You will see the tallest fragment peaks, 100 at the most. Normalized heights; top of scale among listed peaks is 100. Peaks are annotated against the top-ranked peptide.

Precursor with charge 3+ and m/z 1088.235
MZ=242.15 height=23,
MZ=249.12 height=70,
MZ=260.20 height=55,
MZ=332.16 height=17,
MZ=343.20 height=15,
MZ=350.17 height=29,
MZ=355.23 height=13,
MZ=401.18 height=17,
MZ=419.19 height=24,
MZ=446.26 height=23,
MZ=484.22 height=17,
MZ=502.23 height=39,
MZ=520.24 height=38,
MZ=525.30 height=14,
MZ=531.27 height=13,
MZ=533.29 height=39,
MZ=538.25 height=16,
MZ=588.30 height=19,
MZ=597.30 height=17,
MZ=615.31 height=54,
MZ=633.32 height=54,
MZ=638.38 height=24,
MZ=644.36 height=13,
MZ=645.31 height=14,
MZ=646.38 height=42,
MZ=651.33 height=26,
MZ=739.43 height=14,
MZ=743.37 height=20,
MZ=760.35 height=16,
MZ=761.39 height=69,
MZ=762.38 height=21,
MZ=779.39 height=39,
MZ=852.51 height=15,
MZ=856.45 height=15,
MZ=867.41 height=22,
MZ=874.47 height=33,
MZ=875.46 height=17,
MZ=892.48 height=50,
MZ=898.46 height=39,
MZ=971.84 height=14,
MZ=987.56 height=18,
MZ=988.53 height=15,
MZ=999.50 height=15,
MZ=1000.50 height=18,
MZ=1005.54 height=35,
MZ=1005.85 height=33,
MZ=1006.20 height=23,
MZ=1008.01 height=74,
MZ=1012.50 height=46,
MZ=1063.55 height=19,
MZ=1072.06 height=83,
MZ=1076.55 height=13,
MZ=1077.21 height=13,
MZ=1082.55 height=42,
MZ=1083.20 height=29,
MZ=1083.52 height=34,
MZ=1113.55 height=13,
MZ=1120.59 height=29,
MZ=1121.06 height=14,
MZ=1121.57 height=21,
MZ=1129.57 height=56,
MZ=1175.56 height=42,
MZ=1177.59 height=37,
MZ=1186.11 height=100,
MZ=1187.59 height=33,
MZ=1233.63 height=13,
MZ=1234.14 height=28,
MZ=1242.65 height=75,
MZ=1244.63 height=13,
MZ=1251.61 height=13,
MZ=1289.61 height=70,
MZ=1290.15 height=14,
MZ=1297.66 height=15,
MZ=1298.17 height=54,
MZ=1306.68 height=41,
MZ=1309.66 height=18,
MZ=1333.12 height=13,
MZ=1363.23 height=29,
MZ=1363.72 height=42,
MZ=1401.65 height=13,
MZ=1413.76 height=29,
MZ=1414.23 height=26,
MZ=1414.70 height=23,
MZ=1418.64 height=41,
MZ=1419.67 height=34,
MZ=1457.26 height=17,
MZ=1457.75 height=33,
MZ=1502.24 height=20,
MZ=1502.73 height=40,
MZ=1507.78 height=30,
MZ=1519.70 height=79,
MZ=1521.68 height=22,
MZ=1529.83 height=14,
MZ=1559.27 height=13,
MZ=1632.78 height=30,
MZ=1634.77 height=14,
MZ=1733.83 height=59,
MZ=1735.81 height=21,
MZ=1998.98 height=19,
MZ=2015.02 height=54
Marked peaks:
  260.20 y2 +LK
  446.26 y4 +GE
  533.29 y5 +S
  646.38 y6 +L
  761.39 y7 +D
  898.46 y8 +H
  1012.50 y9 +N
  1175.56 y10 +Y
  588.30 y10(2+)
  1289.61 y11 +N
  645.31 y11(2+)
  1418.64 y12 +E
  1519.70 y13 +T
  760.35 y13(2+)
  1632.78 y14 +L
  1733.83 y15 +T
  867.41 y15(2+)
  2015.02 y18 +PAI
  1008.01 y18(2+)
  1072.06 y19(2+) +K
  1129.57 y20(2+) +D
  1186.11 y21(2+) +L
  1242.65 y22(2+) +I
  1306.68 y23(2+) +Q
  1363.23 y24(2+) +L
  1413.76 y25(2+) +T
  1457.26 y26(2+) +S
  971.84 y26(3+)
  1507.78 y27(2+) +T
  249.12 b2 +TF
  350.17 b3 +T
  538.25 b5 +ST
  651.33 b6 +L
  779.39 b7 +Q
  892.48 b8 +I
  1120.59 b10 +LD
  1502.24 b27(2+)
  999.50 y18-NH3(2+)
  1063.55 y19-NH3(2+)
  1121.06 y20-NH3(2+)
  1177.59 y21-NH3(2+)
  1233.63 y22-H2O(2+)
  1234.14 y22-NH3(2+)
  1297.66 y23-H2O(2+)
  1298.17 y23-NH3(2+)
  332.16 b3-H2O
  419.19 b4-H2O
  520.24 b5-H2O
  633.32 b6-H2O
  874.47 b8-H2O
  875.46 b8-NH3
  988.53 b9-NH3
  1082.55 precursor-NH3(3+)
  242.15 LQ internal
  343.20 TLQ internal
  355.23 LQI internal
  1457.75 y26(2+) 13C
Match: TFTSTLQILDKPAITLTENYNHDLSGELK
Certainty: 99%
Modifications: none | Chemical formula: C145H232N36O49 | Share of listed intensity explained: 69% | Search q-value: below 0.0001 | Source protein: Apolipophorins (100120378, A0A7M7G5E8) | Location: 1772-1800 | Organism: Nasonia vitripennis | Measured neutral mass: 3261.683 Da | Stretches of unproven order: T1-F2, P12-I14, G26-E27, L28-K29

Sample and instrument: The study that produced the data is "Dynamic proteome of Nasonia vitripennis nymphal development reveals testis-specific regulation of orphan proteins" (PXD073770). The sample material stems from Nasonia vitripennis. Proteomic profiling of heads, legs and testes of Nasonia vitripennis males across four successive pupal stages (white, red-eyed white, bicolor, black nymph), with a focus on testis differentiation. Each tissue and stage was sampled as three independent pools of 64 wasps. The digestion used trypsin. The experiment used Q Exactive HF as its mass spectrometer.